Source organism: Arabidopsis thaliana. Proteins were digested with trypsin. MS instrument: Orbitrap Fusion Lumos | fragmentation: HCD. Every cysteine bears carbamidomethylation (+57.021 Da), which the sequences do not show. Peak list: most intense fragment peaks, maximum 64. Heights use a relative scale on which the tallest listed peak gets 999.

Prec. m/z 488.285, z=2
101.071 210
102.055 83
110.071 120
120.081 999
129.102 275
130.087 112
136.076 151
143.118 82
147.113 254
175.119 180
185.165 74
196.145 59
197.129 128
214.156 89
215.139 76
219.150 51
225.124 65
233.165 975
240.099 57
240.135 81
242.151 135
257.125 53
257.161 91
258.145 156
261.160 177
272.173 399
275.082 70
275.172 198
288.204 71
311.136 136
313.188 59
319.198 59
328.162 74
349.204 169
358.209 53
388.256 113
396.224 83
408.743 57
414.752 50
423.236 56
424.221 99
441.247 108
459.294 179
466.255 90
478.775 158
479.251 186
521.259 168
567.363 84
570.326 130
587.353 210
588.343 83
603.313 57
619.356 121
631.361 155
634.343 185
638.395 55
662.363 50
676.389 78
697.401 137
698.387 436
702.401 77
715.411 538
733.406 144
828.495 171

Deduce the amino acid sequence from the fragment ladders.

Precursor (2+) at m/z 488.285: neutral mass 974.555 Da.

y fragments, read from the C-terminus, starting with one water and one proton (19.018):
y1 147.113: +128.095 = K
y2 275.172: +128.059 = Q
y3 388.256: +113.084 = L/I
y4 459.294: +71.038 = A
y5 587.353: +128.059 = Q
y6 715.411: +128.058 = Q
y7 828.495: +113.084 = L/I
Last y -> MH+ (whole peptide): 147.07 = F

The spectrum is assigned to FLQQAIQK, calculated mass 974.555 Da. The steps do not tell L from I, so the letters chosen there are not shown by the ladders.

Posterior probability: 0.99
Fragment matches: {"Q immonium": 101.071, "F immonium": 120.081, "y_1-H2O": 129.102, "y_1-NH3": 130.087, "y_1": 147.113, "int(LQ-CO)": 214.156, "a_2": 233.165, "int(LQ)": 242.151, "int(QQ)": 257.125, "y_2-H2O": 257.161, "y_2-NH3": 258.145, "b_2": 261.160, "y_2": 275.172, "int(QAI)": 313.188, "int(QQA)": 328.162, "y_6^2+": 358.209, "y_3": 388.256, "y_7^2+": 414.752, "int(LQQA)": 441.247, "y_4": 459.294, "y_5-NH3": 570.326, "y_5": 587.353, "y_6-NH3": 698.387, "y_6": 715.411, "y_7": 828.495}